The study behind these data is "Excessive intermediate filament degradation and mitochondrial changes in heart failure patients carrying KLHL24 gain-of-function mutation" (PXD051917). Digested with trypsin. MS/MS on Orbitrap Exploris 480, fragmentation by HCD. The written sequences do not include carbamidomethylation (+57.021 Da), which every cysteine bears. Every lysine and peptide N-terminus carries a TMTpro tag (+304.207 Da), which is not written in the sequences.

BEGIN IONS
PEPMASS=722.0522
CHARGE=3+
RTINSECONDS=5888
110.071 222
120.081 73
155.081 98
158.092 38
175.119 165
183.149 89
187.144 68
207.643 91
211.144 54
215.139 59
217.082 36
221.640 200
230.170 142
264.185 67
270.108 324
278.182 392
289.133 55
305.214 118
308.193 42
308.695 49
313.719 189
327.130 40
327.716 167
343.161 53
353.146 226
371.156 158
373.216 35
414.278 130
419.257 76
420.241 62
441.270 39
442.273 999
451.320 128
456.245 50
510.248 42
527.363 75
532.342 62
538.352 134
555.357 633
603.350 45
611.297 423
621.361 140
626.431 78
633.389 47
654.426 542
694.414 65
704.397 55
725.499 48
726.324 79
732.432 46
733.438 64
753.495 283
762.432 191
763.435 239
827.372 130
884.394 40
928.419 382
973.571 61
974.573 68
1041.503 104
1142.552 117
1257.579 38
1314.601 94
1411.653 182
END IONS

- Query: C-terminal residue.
  Arginine, i.e. R.

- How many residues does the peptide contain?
  17 residues.

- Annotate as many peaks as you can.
  - 442.27: b1
- 555.36: b2
- 654.43: b3
- 611.30: y5
- 278.18: b2^2
- 928.42: y8
- 270.11: int(PGD)
- 753.50: b4
- 110.07: immonium H
- 221.64: b1^2
- 1411.65: y13
- 327.72: b3^2
- 175.12: y1
- 371.16: int(PGDT)
- 414.28: a1
- 827.37: y7
- 305.21: tag ion
- 1142.55: y10
- 1041.50: y9
- 155.08: int(PG)
- 1314.60: y12
- 726.32: y6
- 626.43: a3
- 527.36: a2
- 120.08: immonium F
- 187.14: int(TI-28)
- 215.14: int(TI)
- 289.13: y2-17
- 725.50: a4
- 510.25: y4
- 158.09: y1-17
- 1257.58: y11
- 217.08: int(DT)

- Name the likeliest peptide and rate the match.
  HLVVPGDTITTDTGFMR
How sure: confident, 99%
Alternative assignments: none found